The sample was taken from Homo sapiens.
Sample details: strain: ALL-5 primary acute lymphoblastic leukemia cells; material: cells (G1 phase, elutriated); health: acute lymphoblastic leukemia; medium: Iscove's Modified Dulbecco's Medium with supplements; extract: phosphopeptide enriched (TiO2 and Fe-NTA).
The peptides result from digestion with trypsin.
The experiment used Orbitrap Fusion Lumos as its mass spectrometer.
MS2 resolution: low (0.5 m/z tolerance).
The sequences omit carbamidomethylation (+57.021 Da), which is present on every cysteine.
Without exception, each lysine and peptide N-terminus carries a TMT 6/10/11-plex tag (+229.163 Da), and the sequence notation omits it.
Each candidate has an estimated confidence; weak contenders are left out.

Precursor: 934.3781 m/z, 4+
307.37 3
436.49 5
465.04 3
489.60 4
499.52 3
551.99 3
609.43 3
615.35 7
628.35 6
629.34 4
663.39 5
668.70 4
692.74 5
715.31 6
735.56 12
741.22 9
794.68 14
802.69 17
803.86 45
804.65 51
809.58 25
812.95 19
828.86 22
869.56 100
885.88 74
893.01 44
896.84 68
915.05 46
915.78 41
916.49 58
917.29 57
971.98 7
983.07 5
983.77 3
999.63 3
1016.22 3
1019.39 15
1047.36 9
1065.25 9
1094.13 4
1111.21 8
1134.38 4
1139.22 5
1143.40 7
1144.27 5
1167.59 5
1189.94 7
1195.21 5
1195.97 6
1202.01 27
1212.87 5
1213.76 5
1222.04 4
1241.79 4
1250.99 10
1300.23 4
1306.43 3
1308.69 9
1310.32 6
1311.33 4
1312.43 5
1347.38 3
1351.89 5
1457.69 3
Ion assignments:
m/z 1310.32: y11
m/z 1222.04: y22^2
m/z 628.35: b4
m/z 715.31: b5
m/z 802.69: b6
m/z 803.86: b15^2
m/z 983.07: b19^2
m/z 1047.36: b20^2
m/z 1111.21: b21^2
m/z 1094.13: y20-H3PO4^2
m/z 1311.33: y11+i
Possible identities:
- TPSLSSSGSSDGGTRPSSSQQGFGDDEACS(+79.97)M(+15.99)DTN	45%
- TPSLSSSGSSDGGTRPSSSQQGFGDDEACSM(+15.99)DT(+79.97)N	15%
- TPSLSSS(+79.97)GSSDGGTRPSSSQQGFGDDEACSM(+15.99)DTN	5%
Positional isomers that this scan does not fully resolve.